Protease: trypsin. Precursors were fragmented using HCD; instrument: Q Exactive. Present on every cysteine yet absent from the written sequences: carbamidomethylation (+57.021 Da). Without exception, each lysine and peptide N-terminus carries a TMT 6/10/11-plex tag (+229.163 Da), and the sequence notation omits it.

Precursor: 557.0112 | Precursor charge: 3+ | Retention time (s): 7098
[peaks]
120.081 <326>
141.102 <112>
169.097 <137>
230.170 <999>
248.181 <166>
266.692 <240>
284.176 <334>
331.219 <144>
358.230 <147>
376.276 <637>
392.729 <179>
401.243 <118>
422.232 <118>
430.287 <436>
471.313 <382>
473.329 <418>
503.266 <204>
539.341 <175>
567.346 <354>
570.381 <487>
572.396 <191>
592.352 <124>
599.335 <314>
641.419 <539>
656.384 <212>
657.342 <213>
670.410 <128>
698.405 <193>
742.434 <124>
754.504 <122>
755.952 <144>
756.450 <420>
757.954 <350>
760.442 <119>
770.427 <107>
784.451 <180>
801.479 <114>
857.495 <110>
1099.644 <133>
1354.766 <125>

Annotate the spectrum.
intact tag = 230.170, y2++ = 266.692, b2 = 358.230, y1 = 376.276, y5-NH3++ = 392.729, y5++ = 401.243, b3 = 471.313, b4 = 570.381, b5 = 641.419, b6 = 754.504, y5-NH3 = 784.451, y5 = 801.479, y8 = 1099.644

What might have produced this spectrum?
1. GALVAINPGDRK [99%]

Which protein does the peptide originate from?
Thiopurine S-methyltransferase (TPMT, P51580), residues 153 to 164.

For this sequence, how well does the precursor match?
From the calculated m/z, 557.0102, an error of +1.8 ppm follows.